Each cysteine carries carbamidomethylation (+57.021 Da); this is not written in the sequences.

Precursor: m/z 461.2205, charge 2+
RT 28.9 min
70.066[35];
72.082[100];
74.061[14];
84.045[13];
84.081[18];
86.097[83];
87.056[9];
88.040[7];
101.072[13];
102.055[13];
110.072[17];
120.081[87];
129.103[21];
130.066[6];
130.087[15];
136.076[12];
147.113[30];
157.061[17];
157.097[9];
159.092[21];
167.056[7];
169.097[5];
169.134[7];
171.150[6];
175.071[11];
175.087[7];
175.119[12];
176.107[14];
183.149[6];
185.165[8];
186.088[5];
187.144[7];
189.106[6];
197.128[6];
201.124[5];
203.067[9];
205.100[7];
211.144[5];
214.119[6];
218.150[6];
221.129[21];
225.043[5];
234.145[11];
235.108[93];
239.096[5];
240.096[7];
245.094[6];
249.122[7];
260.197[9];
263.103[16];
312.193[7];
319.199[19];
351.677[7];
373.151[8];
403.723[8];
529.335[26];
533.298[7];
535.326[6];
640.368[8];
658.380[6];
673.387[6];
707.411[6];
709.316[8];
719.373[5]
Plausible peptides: {"SDWDAISK": "probable"}
Elemental formula: C40H60N10O15
Theoretical neutral mass: 920.4240 Da
Precursor mass error: +2.7 ppm
Matched intensity: 26%
Bonds covered: 4 of 7
Measured neutral mass: 920.426 Da
Identified fragments:
70.066[35] <n/a>;
72.082[100] <n/a>;
74.061[14] <n/a>;
84.045[13] <n/a>;
84.081[18] <immonium K-NH3>;
86.097[83] <immonium L/I>;
87.056[9] <n/a>;
88.040[7] <immonium D>;
101.072[13] <n/a>;
102.055[13] <n/a>;
110.072[17] <n/a>;
120.081[87] <n/a>;
129.103[21] <y1-H2O>;
130.066[6] <n/a>;
130.087[15] <y1-NH3>;
136.076[12] <n/a>;
147.113[30] <y1>;
157.061[17] <n/a>;
157.097[9] <n/a>;
159.092[21] <immonium W>;
167.056[7] <n/a>;
169.097[5] <n/a>;
169.134[7] <n/a>;
171.150[6] <n/a>;
175.071[11] <a2>;
175.087[7] <n/a>;
175.119[12] <n/a>;
176.107[14] <n/a>;
183.149[6] <n/a>;
185.165[8] <n/a>;
186.088[5] <n/a>;
187.144[7] <n/a>;
189.106[6] <n/a>;
197.128[6] <n/a>;
201.124[5] <y4-NH3^2>;
203.067[9] <b2>;
205.100[7] <n/a>;
211.144[5] <n/a>;
214.119[6] <n/a>;
218.150[6] <n/a>;
221.129[21] <n/a>;
225.043[5] <n/a>;
234.145[11] <y2>;
235.108[93] <n/a>;
239.096[5] <n/a>;
240.096[7] <n/a>;
245.094[6] <n/a>;
249.122[7] <n/a>;
260.197[9] <n/a>;
263.103[16] <n/a>;
312.193[7] <n/a>;
319.199[19] <n/a>;
351.677[7] <y6-NH3^2>;
373.151[8] <WDA internal>;
403.723[8] <n/a>;
529.335[26] <n/a>;
533.298[7] <y5>;
535.326[6] <n/a>;
640.368[8] <n/a>;
658.380[6] <n/a>;
673.387[6] <n/a>;
707.411[6] <n/a>;
709.316[8] <n/a>;
719.373[5] <y6>

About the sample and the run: Proteolysis: trypsin. Fragmentation type: HCD.